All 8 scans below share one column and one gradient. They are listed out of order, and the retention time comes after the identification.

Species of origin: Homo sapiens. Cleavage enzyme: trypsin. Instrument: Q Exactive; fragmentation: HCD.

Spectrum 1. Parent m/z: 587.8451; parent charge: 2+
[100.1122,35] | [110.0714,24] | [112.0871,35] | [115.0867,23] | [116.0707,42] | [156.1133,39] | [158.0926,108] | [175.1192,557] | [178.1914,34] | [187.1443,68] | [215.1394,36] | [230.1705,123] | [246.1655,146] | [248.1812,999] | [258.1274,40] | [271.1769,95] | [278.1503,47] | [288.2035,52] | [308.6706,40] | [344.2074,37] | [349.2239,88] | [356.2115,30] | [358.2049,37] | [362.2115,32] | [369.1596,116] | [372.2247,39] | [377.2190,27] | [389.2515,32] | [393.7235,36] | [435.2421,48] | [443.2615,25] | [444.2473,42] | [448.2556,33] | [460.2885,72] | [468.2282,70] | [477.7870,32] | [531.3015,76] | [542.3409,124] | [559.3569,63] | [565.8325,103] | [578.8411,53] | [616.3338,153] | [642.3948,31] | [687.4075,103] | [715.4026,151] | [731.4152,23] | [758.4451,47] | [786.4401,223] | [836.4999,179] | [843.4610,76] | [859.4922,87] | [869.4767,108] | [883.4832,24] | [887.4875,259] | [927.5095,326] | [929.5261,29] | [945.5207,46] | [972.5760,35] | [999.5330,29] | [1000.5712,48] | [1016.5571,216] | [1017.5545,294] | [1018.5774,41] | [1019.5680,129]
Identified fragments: 175.1192 [y1 +R] | 288.2035 [y2 +L] | 389.2515 [y3 +T] | 460.2885 [y4 +A] | 559.3569 [y5 +V] | 616.3338 [b4] | 715.4026 [b5 +V] | 786.4401 [b6 +A] | 887.4875 [b7 +T] | 1000.5712 [b8 +L] | 158.0926 [y1-NH3] | 271.1769 [y2-NH3] | 372.2247 [y3-NH3] | 443.2615 [y4-NH3] | 642.3948 [y6-H2O] | 869.4767 [b7-H2O] | 687.4075 [a5] | 758.4451 [a6] | 859.4922 [a7] | 972.5760 [a8] | 578.8411 [prec-H2O++] | 112.0871 [imm(R-NH3)] | 230.1705 [intact tag]
Best match: [+229.1629]-MPGTVATLR (probable, 90%) or [+229.1629]-PMGTVATLR (outside chance, 5%)
Two adjacent residues could be the other way round.
RT (min): 52.0

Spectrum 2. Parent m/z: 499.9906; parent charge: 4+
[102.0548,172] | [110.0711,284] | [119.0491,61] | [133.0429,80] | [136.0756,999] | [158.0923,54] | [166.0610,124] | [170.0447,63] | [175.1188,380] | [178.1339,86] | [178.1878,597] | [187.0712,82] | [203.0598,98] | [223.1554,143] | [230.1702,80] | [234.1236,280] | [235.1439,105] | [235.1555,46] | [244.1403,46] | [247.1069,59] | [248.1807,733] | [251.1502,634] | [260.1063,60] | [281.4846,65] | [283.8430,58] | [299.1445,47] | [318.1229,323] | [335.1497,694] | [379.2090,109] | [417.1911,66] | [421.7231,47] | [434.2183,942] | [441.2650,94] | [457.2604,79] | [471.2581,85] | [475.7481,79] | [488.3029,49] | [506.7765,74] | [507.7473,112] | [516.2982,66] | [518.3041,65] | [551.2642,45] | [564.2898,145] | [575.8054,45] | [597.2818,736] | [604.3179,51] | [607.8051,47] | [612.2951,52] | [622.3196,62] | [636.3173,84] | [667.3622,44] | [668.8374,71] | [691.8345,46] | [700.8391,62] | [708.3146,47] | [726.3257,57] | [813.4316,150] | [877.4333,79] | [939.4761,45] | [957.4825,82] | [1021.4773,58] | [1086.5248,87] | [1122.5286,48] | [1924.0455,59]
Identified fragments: 175.1188 [y1 +R] | 335.1497 [y2 +C[+57.0215]] | 434.2183 [y3 +V] | 597.2818 [y4 +Y] | 299.1445 [y4++] | 726.3257 [y5 +E] | 421.7231 [b5++] | 471.2581 [b6++ +V] | 506.7765 [b7++ +A] | 564.2898 [b8++ +D] | 607.8051 [b9++ +S] | 636.3173 [b10++ +G] | 700.8391 [b11++ +E] | 158.0923 [y1-NH3] | 318.1229 [y2-NH3] | 417.1911 [y3-NH3] | 708.3146 [y5-H2O] | 691.8345 [b11-H2O++] | 187.0712 [int AD] | 260.1063 [int VC[+57.0215]] | 102.0548 [imm(E)] | 110.0711 [imm(H)] | 133.0429 [imm(C(cam))] | 136.0756 [imm(Y)] | 230.1702 [intact tag]
Best match: [+229.1629]-LHQM[+15.9949]SVADSGEYVC[+57.0215]R (secure, 99%)
RT (min): 33.9

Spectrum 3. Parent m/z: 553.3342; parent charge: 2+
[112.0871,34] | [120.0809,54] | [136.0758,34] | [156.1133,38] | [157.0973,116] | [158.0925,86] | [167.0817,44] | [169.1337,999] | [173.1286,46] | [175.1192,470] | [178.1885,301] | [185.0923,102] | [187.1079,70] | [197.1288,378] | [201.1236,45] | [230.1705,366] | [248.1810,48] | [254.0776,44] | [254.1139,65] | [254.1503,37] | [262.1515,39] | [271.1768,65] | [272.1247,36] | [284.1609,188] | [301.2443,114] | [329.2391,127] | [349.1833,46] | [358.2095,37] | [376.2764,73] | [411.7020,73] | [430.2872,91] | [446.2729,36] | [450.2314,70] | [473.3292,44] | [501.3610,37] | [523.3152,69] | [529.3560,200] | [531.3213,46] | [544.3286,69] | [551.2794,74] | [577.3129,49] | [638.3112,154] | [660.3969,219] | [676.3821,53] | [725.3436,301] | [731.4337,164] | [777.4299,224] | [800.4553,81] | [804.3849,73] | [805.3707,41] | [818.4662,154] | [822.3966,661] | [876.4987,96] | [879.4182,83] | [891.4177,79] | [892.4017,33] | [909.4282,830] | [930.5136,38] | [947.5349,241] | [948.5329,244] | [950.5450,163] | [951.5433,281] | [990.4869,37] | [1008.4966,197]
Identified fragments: 175.1192 [y1 +R] | 446.2729 [y4 +ASL] | 577.3129 [y5 +M] | 676.3821 [y6 +V] | 777.4299 [y7 +T] | 329.2391 [b1 +[+229.1629]-V] | 430.2872 [b2 +T] | 529.3560 [b3 +V] | 660.3969 [b4 +M] | 731.4337 [b5 +A] | 818.4662 [b6 +S] | 158.0925 [y1-NH3] | 271.1768 [y2-NH3] | 358.2095 [y3-NH3] | 800.4553 [b6-H2O] | 301.2443 [a1] | 501.3610 [a3] | 544.3286 [prec-H2O++] | 112.0871 [imm(R-NH3)] | 230.1705 [intact tag]
Best match: [+229.1629]-VTVMASLR (secure, 99%)
RT (min): 73.2

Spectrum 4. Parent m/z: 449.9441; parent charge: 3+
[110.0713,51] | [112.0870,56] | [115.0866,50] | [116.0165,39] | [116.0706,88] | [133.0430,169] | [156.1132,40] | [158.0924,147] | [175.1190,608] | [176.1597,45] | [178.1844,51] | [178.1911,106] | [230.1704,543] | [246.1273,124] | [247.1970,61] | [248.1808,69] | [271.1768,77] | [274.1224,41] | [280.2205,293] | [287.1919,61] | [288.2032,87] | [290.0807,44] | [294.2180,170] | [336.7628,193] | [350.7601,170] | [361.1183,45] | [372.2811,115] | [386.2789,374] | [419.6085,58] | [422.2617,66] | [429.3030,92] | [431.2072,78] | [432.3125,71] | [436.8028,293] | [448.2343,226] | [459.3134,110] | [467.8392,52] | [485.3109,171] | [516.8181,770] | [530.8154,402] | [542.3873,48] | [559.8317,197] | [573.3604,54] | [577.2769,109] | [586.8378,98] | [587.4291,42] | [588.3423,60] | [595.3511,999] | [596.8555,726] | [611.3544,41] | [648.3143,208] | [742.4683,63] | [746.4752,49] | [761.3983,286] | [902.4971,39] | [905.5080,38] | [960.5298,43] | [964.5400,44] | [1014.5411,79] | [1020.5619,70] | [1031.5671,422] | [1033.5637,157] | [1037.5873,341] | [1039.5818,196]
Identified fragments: 175.1190 [y1 +R] | 288.2032 [y2 +I] | 448.2343 [y3 +C[+57.0215]] | 577.2769 [y4 +E] | 648.3143 [y5 +A] | 761.3983 [y6 +L] | 587.4291 [b1 +[+229.1629]-K[+229.1629]] | 294.2180 [b1++] | 350.7601 [b2++ +L] | 386.2789 [b3++ +A] | 530.8154 [b5++ +EC[+57.0215]] | 158.0924 [y1-NH3] | 271.1768 [y2-NH3] | 431.2072 [y3-NH3] | 361.1183 [int AEC[+57.0215]] | 112.0870 [imm(R-NH3)] | 133.0430 [imm(C(cam))] | 230.1704 [intact tag]
Best match: [+229.1629]-K[+229.1629]LAEC[+57.0215]IR (secure, 99%)
RT (min): 51.3

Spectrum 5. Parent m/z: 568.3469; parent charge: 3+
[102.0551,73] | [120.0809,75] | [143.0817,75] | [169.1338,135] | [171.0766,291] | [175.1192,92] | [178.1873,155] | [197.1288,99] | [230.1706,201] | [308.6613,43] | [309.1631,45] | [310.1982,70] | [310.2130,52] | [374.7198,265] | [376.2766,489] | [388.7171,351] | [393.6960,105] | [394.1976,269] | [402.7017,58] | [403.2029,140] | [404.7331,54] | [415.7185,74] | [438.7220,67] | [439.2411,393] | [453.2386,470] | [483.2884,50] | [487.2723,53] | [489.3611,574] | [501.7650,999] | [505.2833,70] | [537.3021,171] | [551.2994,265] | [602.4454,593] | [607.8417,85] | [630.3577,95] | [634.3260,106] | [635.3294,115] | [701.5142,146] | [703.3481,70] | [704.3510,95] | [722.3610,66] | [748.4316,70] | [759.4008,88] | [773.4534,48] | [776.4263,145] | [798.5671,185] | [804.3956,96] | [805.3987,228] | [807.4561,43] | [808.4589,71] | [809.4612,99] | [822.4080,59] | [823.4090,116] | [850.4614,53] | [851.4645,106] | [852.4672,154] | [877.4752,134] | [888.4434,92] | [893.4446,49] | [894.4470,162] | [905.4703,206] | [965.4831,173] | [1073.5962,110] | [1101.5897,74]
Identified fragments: 376.2766 [y1 +K[+229.1629]] | 489.3611 [y2 +L] | 602.4454 [y3 +L] | 701.5142 [y4 +V] | 798.5671 [y5 +P] | 776.4263 [b5] | 388.7171 [b5++] | 905.4703 [b6 +E] | 453.2386 [b6++] | 501.7650 [b7++ +P] | 1101.5897 [b8 +V] | 551.2994 [b8++] | 607.8417 [b9++ +L] | 483.2884 [b3-NH3] | 630.3577 [b4-NH3] | 759.4008 [b5-NH3] | 888.4434 [b6-NH3] | 748.4316 [a5] | 877.4752 [a6] | 1073.5962 [a8] | 169.1338 [int PV-CO] | 197.1288 [int PV] | 310.2130 [int PVL] | 102.0551 [imm(E)] | 120.0809 [imm(F)] | 230.1706 [intact tag]
Best match: [+229.1629]-RGGFEEPVLLK[+229.1629] (secure, 99%)
RT (min): 77.9

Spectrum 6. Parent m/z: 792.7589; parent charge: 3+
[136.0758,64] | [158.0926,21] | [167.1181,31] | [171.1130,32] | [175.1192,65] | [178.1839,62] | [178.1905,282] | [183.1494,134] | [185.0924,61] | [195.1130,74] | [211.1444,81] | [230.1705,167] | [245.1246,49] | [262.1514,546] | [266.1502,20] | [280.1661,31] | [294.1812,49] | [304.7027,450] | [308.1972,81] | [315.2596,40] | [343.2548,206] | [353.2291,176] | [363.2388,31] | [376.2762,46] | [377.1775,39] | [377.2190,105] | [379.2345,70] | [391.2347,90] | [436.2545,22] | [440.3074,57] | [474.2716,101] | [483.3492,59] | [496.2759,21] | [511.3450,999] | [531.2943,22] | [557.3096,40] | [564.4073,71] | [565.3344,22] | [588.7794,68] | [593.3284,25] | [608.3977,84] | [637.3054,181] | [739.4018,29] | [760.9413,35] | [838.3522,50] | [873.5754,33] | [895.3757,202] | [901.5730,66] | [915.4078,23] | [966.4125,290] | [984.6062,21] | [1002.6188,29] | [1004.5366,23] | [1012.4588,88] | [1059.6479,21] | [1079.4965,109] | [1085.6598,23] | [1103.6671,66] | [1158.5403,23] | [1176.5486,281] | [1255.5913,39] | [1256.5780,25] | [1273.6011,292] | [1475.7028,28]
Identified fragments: 175.1192 [y1 +R] | 262.1514 [y2 +S] | 377.1775 [y3 +D] | 838.3522 [y8] | 895.3757 [y9 +G] | 966.4125 [y10 +A] | 1079.4965 [y11 +L] | 1176.5486 [y12 +P] | 588.7794 [y12++] | 1273.6011 [y13 +P] | 637.3054 [y13++] | 1475.7028 [y15 +TT] | 343.2548 [b1 +[+229.1629]-L] | 440.3074 [b2 +P] | 511.3450 [b3 +A] | 608.3977 [b4 +P] | 901.5730 [b7 +PPV] | 1002.6188 [b8 +T] | 1103.6671 [b9 +T] | 158.0926 [y1-NH3] | 245.1246 [y2-NH3] | 1158.5403 [y12-H2O] | 1255.5913 [y13-H2O] | 1256.5780 [y13-NH3] | 984.6062 [b8-H2O] | 1085.6598 [b9-H2O] | 315.2596 [a1] | 483.3492 [a3] | 873.5754 [a7] | 167.1181 [int PP-CO] | 183.1494 [int PL-CO] | 195.1130 [int PP] | 211.1444 [int PL] | 266.1502 [int PAP] | 294.1812 [int PPV] | 308.1972 [int PPL] | 379.2345 [int PPLA] | 391.2347 [int PPPV] | 436.2545 [int PPLAG] | 496.2759 [int PPVTT] | 593.3284 [int PPPVTT] | 230.1705 [intact tag]
Best match: [+229.1629]-LPAPPPVTTPPLAGGSSTEDSR (secure, 99%)
RT (min): 79.6

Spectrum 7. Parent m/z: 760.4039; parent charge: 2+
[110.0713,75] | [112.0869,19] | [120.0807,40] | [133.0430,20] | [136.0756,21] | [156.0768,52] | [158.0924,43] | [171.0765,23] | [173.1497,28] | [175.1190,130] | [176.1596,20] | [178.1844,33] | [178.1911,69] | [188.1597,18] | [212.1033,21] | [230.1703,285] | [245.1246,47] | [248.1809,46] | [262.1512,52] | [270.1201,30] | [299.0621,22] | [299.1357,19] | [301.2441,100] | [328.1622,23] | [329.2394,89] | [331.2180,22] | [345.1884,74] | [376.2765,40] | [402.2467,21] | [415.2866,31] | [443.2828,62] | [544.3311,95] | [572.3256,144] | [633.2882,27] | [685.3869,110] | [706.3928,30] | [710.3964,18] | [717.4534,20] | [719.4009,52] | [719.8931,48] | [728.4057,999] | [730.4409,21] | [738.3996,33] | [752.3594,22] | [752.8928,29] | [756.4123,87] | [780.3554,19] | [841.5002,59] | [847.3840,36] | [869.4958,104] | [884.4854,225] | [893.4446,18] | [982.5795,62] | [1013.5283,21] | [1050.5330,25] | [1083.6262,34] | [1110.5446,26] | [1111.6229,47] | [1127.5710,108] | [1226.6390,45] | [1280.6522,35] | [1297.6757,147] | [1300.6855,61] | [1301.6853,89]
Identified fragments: 175.1190 [y1 +R] | 262.1512 [y2 +S] | 329.2394 [b1 +[+229.1629]-V] | 443.2828 [b2 +N] | 572.3256 [b3 +E] | 756.4123 [b5 +PS] | 869.4958 [b6 +I] | 982.5795 [b7 +L] | 1111.6229 [b8 +E] | 158.0924 [y1-NH3] | 245.1246 [y2-NH3] | 345.1884 [y3-CH4SO] | 884.4854 [y8-CH4SO] | 1013.5283 [y9-CH4SO] | 1127.5710 [y10-CH4SO] | 738.3996 [b5-H2O] | 301.2441 [a1] | 415.2866 [a2] | 544.3311 [a3] | 841.5002 [a6] | 1083.6262 [a8] | 728.4057 [prec-CH4SO++] | 112.0869 [imm(R-NH3)] | 230.1703 [intact tag]
Best match: [+229.1629]-VNEPSILEM[+15.9949]SR (secure, 99%)
RT (min): 65.4

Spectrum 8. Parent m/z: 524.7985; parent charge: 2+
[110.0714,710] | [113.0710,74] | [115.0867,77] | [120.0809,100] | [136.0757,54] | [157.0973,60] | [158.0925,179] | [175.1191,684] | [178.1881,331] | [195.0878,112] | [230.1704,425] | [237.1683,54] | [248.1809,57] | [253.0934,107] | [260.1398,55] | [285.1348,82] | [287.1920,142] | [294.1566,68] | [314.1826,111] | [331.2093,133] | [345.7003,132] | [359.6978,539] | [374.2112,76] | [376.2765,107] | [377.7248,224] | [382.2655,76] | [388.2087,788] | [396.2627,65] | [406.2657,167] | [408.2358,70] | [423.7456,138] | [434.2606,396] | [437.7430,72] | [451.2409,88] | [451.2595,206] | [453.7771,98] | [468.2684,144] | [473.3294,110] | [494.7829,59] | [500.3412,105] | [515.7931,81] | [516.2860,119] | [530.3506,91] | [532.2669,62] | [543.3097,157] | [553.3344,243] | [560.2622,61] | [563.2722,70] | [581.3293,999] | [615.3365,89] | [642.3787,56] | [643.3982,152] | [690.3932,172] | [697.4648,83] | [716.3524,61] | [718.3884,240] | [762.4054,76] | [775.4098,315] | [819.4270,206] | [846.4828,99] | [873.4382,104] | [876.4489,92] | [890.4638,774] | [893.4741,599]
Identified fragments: 175.1191 [y1 +R] | 331.2093 [y3 +GV] | 468.2684 [y4 +H] | 615.3365 [y5 +F] | 762.4054 [y6 +F] | 287.1920 [b1 +[+229.1629]-G] | 434.2606 [b2 +F] | 581.3293 [b3 +F] | 718.3884 [b4 +H] | 359.6978 [b4++] | 775.4098 [b5 +G] | 388.2087 [b5++] | 437.7430 [b6++ +V] | 158.0925 [y1-NH3] | 314.1826 [y3-NH3] | 451.2409 [y4-NH3] | 406.2657 [a2] | 553.3344 [a3] | 690.3932 [a4] | 515.7931 [prec-H2O++] | 516.2860 [prec-NH3++] | 157.0973 [int GV] | 195.0878 [int HG] | 285.1348 [int FH] | 294.1566 [int HGV] | 110.0714 [imm(H)] | 120.0809 [imm(F)] | 230.1704 [intact tag]
Best match: [+229.1629]-GFFHGVR (secure, 99%)
RT (min): 57.3